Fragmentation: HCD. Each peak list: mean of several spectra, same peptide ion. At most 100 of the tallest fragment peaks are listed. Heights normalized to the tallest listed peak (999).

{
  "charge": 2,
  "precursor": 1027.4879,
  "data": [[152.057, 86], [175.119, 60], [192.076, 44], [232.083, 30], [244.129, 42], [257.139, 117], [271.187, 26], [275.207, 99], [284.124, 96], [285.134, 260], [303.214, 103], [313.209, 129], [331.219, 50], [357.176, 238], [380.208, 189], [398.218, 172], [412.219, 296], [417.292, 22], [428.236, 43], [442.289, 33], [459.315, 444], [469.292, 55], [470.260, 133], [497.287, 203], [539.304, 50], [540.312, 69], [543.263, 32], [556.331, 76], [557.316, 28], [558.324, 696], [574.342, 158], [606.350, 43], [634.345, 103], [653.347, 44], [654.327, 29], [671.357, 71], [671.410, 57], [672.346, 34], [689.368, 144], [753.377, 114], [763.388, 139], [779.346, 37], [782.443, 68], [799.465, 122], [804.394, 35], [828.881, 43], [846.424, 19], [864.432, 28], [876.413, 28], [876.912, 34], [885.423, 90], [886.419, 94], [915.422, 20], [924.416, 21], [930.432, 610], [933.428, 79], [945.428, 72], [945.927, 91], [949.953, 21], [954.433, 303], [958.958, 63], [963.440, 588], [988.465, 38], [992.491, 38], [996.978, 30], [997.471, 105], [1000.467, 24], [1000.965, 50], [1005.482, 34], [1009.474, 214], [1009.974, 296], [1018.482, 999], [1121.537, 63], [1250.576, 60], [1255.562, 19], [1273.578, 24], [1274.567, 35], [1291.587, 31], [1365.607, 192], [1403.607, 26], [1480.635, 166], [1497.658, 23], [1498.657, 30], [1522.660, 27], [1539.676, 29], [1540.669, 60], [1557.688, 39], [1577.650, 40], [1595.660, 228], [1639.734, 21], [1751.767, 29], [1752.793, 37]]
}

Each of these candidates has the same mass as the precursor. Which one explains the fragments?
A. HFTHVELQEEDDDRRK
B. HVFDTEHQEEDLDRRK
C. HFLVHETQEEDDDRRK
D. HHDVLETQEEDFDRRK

C - HFLVHETQEEDDDRRK.

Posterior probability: 0.99
Ion assignments:
y2	303.214
y3	459.315
y4	574.342
y5	689.368
y6	804.394
y10	1291.587
y12	1557.688
y12^2	779.346
y13^2	828.881
y14^2	885.423
y15^2	958.958
b2	285.134
b3	398.218
b4	497.287
b5	634.345
b6	763.388
b7	864.432
b8	992.491
b9	1121.537
b10	1250.576
b11	1365.607
b12	1480.635
b13	1595.660
b14	1751.767
b15^2	954.433
y3-NH3	442.289
y4-H2O	556.331
y4-NH3	557.316
y5-H2O	671.357
y5-NH3	672.346
y7-H2O	915.422
y10-H2O	1273.578
y10-NH3	1274.567
y11-NH3	1403.607
y12-H2O	1539.676
y12-NH3	1540.669
y13-NH3	1639.734
y14-NH3^2	876.912
y15-H2O^2	949.953
b3-H2O	380.208
b7-H2O	846.424
b13-H2O	1577.650
b15-H2O^2	945.428
b15-NH3^2	945.927
a2	257.139
a4	469.292
a5	606.350
parent-H2O^2	1018.482
int(RR)	313.209
int(DRR)	428.236
int(DDRR)	543.263
b14 isotope	1752.793